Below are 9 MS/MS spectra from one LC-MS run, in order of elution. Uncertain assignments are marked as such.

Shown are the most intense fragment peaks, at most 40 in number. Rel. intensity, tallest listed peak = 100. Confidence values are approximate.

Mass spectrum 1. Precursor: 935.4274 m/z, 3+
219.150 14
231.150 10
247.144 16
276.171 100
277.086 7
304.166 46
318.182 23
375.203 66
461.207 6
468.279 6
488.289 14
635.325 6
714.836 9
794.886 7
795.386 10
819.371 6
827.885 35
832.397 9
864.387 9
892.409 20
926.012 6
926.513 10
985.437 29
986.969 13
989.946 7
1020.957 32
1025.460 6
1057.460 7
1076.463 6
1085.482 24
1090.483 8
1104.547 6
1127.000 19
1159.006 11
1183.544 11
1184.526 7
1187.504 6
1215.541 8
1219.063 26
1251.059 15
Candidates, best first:
1) (cam)-FVALM(ox)EAGEEPESEAAMAAAEEHRR (prob. 0.40)
2) none of these (prob. 0.60)
Identified fragments: 276.17 is a2, 277.09 is int(M(ox)E), 304.17 is b2, 375.20 is b3, 461.21 is int(ALM(ox)E), 468.28 is y3, 488.29 is b4, 635.33 is b5, 714.84 is y13^2, 819.37 is y15-NH3^2, 827.89 is y15^2, 985.44 is y18^2, 1020.96 is y19^2, 1076.46 is y20-H2O^2, 1085.48 is y20^2, 1127.00 is y21-CH4SO^2, 1159.01 is y21^2, 1183.54 is y22-CH4SO^2, 1215.54 is y22^2, 1219.06 is y23-CH4SO^2, 1251.06 is y23^2

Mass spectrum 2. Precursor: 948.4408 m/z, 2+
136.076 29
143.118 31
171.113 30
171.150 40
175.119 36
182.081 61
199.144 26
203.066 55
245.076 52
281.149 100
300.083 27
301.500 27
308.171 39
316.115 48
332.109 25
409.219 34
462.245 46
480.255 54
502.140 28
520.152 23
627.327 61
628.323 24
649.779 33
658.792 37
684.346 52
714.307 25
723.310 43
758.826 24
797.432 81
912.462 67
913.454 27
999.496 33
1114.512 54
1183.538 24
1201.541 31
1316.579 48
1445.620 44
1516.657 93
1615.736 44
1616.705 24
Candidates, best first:
1) AVHTAFGLDSDSDEAVVY (prob. 0.99)
Cleavages seen: 16 of 17
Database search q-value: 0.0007
Order taken from the database: A1-V2
Identified fragments: 136.08 is immonium Y, 143.12 is a2, 171.11 is b2, 171.15 is int(VV-CO), 182.08 is y1, 199.14 is int(VV), 203.07 is int(DS), 245.08 is int(DE), 281.15 is y2, 308.17 is b3, 316.12 is int(DEA), 332.11 is int(SDE), 409.22 is b4, 462.25 is b5-H2O, 480.26 is b5, 627.33 is b6, 649.78 is b13-H2O^2, 658.79 is b13^2, 684.35 is b7, 714.31 is b14-H2O^2, 723.31 is b14^2, 758.83 is b15^2, 797.43 is b8, 912.46 is b9, 999.50 is b10, 1114.51 is b11, 1183.54 is b12-H2O, 1201.54 is b12, 1316.58 is b13, 1445.62 is b14, 1516.66 is b15, 1615.74 is b16

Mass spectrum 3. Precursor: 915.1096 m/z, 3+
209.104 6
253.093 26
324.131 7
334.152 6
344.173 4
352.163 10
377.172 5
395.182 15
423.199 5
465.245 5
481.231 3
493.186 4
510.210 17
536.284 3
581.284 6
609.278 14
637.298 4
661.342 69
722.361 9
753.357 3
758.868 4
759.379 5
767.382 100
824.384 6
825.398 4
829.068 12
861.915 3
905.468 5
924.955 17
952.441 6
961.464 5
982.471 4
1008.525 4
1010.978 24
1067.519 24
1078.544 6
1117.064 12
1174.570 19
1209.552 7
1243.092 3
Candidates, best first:
1) WAHDVLGDLSDPDSRGGQQLAYWR isolated at M+1 (prob. 0.90)
Cleavages seen: 10 of 23
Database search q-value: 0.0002
Order taken from the database: W1-A2, L9-D11, P12-D13, S14-R15, G16-R24
Identified fragments: 209.10 is int(AH), 253.09 is int(HD), 324.13 is int(AHD), 344.17 is y2-NH3, 352.16 is int(HDV), 377.17 is b3-H2O, 395.18 is b3, 423.20 is int(AHDV), 465.25 is int(HDVL), 510.21 is b4, 581.28 is a5, 609.28 is b5, 661.34 is y11^2, 722.36 is b6, 758.87 is y13-NH3^2, 767.38 is y13^2, 829.07 is y22^3, 924.96 is y16^2, 982.47 is y17^2, 1010.98 is y18^2, 1067.52 is y19^2, 1078.54 is y9, 1117.06 is y20^2, 1174.57 is y21^2, 1209.55 is b11, 1243.09 is y22^2

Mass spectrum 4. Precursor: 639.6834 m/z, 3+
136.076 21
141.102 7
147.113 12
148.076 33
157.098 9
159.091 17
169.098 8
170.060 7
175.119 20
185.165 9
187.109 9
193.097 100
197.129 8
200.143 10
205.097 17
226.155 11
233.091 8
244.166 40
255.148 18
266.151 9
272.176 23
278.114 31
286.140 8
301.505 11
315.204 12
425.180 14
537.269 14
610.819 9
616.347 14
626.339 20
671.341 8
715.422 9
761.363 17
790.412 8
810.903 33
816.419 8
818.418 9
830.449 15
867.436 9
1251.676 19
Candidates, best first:
1) (cam)-YGFIKPPAGVDVAMVAPK (prob. 0.70)
2) none of these (prob. 0.30)
Identified fragments: 136.08 is immonium Y, 141.10 is int(PA-CO), 147.11 is y1, 157.10 is int(GV), 169.10 is int(PA), 193.10 is a1, 205.10 is int(GF), 226.16 is y2-H2O, 244.17 is y2, 266.15 is int(PPA), 278.11 is b2, 286.14 is int(DVA), 315.20 is y3, 425.18 is b3, 537.27 is int(PPAGVD), 616.35 is y6, 626.34 is y13^2, 715.42 is y7, 830.45 is y8, 1251.68 is y13

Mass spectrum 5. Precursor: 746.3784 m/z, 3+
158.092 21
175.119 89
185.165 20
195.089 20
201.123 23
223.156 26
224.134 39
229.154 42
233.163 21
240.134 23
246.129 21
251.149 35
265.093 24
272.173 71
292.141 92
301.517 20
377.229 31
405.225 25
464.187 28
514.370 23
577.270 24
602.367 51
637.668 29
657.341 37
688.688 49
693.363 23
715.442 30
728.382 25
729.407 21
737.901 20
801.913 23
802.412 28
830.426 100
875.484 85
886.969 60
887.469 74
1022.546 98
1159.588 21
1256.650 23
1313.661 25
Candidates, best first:
1) GDPGHLGFAAGPHFC(cam)LGSVLAR isolated at M+1 (prob. 0.99)
Cleavages seen: 13 of 21
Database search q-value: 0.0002
Species: Streptomyces peucetius
Order taken from the database: G1-D2, P3-H5, G17-A21
Identified fragments: 158.09 is y1-NH3, 175.12 is y1, 195.09 is int(GH), 223.16 is int(HL-CO), 251.15 is int(HL), 292.14 is int(PGH), 405.23 is int(PGHL), 464.19 is b5, 577.27 is b6, 602.37 is y6, 657.34 is y12^2, 688.69 is y20^3, 715.44 is y7, 728.38 is y14^2, 801.91 is y15^2, 802.41 is y15^2+i, 830.43 is y16^2, 875.48 is y8, 886.97 is y17^2, 887.47 is y17^2+i, 1022.55 is y9, 1159.59 is y10, 1256.65 is y11, 1313.66 is y12

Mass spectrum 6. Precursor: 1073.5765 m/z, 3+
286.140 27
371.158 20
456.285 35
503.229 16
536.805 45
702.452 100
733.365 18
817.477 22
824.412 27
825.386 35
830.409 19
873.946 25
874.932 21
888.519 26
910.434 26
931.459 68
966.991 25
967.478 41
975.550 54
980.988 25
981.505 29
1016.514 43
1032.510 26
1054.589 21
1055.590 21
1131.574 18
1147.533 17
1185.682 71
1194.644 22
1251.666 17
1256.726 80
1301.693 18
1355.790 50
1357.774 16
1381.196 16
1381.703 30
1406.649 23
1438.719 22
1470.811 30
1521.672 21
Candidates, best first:
1) VIKDC(cam)VDALDRYQAVDVAIPSADTIIVTR isolated at M+2 (prob. 0.99)
Cleavages seen: 14 of 28
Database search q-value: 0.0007
Species: Streptomyces peucetius
Order taken from the database: V1-K3, C5-V6, A8-A14, T24-R29
Identified fragments: 286.14 is int(VDA), 371.16 is int(PSAD), 456.29 is b4, 503.23 is int(KDC(cam)V), 536.81 is y10^2, 702.45 is y6, 817.48 is y7, 824.41 is b14^2, 830.41 is b7, 873.95 is b15^2, 888.52 is y8, 931.46 is b16^2, 975.55 is y9, 980.99 is b17^2, 1016.51 is b18^2, 1054.59 is y10-H2O, 1055.59 is y10-H2O+i, 1185.68 is y11, 1251.67 is y23^2, 1256.73 is y12, 1355.79 is y13, 1381.20 is y25^2, 1381.70 is y25^2+i, 1438.72 is y26^2, 1470.81 is y14

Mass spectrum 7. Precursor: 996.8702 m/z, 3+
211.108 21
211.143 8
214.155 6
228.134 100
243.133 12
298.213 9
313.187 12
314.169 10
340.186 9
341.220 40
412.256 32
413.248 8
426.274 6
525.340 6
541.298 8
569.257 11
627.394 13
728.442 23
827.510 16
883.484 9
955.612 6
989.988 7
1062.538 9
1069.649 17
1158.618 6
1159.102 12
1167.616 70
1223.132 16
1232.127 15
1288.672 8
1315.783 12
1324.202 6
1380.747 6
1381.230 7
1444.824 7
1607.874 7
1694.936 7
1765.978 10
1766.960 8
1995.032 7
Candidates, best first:
1) VQIAIEPIEGGDASYEFVNKVTGGRIPK isolated at M+1 (prob. 0.99)
Cleavages seen: 17 of 27
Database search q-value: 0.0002
Species: Streptomyces peucetius
Order taken from the database: V1-Q2, P7-I8, G10-D12, F17-V18, G23-K28
Identified fragments: 211.11 is b2-NH3, 211.14 is int(PI), 228.13 is b2, 243.13 is int(IE), 298.21 is int(IAI), 313.19 is int(QIA), 314.17 is int(AIE), 340.19 is int(IEP), 341.22 is b3, 412.26 is b4, 426.27 is int(QIAI), 525.34 is b5, 569.26 is int(PIEGGD), 627.39 is y6, 728.44 is y7, 827.51 is y8, 883.48 is y16^2, 955.61 is y9, 1062.54 is y20^2, 1069.65 is y10, 1158.62 is y22-H2O^2, 1159.10 is y22-NH3^2, 1167.62 is y22^2, 1223.13 is y23-H2O^2, 1232.13 is y23^2, 1288.67 is y24^2, 1315.78 is y12, 1324.20 is y25^2, 1380.75 is y26^2, 1444.82 is y13, 1607.87 is y14, 1694.94 is y15, 1765.98 is y16, 1995.03 is y19

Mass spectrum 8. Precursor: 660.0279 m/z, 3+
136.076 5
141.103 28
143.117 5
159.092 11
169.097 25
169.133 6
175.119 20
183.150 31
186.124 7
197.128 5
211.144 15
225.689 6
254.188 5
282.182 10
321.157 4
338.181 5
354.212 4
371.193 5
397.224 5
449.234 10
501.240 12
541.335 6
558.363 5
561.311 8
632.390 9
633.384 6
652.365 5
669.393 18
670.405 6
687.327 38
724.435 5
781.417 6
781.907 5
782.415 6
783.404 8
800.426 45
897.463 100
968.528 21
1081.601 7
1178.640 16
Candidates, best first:
1) (cam)-KLLEQMPAIPLWYYR (prob. 0.60)
2) K(cam)LLEQMPAIPLWYYR (prob. 0.30)
The site of the modification is ambiguous.
Identified fragments under the best match: 136.08 is immonium Y, 141.10 is b2-H2O^2, 159.09 is immonium W, 169.10 is int(PA), 175.12 is y1, 183.15 is int(IP-CO), 186.12 is b1, 211.14 is int(IP), 282.18 is b2-NH3, 321.16 is y2-NH3, 338.18 is y2, 371.19 is int(LEQ), 397.22 is int(PLW), 449.23 is y6^2, 501.24 is y3, 541.34 is b4, 652.37 is b5-NH3, 669.39 is b5, 687.33 is y4, 782.42 is b6-H2O, 783.40 is b6-NH3, 800.43 is b6, 897.46 is y6, 968.53 is b8, 1081.60 is b9, 1178.64 is b10

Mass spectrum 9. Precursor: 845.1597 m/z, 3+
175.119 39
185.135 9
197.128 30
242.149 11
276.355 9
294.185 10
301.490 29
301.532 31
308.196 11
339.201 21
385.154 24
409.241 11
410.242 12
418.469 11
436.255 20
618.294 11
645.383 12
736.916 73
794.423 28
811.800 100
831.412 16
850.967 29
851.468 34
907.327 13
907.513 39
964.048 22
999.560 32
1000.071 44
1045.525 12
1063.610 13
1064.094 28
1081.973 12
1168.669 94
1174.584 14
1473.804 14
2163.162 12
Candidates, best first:
1) VPPLQALLIDGTTGLVVAESAVGRR isolated at M+1 (prob. 0.90)
Cleavages seen: 12 of 24
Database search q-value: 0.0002
Order taken from the database: G11-E19, S20-R24
Identified fragments: 175.12 is y1, 197.13 is b2, 242.15 is int(LQ), 294.19 is b3, 308.20 is int(PPL), 339.20 is int(PLQ), 410.24 is int(PLQA), 436.26 is int(PPLQ), 645.38 is y6, 736.92 is y15^2, 794.42 is y16^2, 811.80 is y24^3, 850.97 is y17^2, 851.47 is y17^2+i, 907.51 is y18^2, 964.05 is y19^2, 999.56 is y20^2, 1063.61 is y21^2, 1168.67 is y23^2

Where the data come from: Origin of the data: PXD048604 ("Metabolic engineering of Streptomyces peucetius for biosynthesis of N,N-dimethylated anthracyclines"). Organism: Streptomyces peucetius subsp. caesius. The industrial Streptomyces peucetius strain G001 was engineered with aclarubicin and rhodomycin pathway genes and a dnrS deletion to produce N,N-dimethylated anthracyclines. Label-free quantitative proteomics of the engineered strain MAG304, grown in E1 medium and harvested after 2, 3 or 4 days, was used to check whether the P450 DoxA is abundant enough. Peptides were produced with trypsin as the protease. Measured on Q Exactive HF (HCD).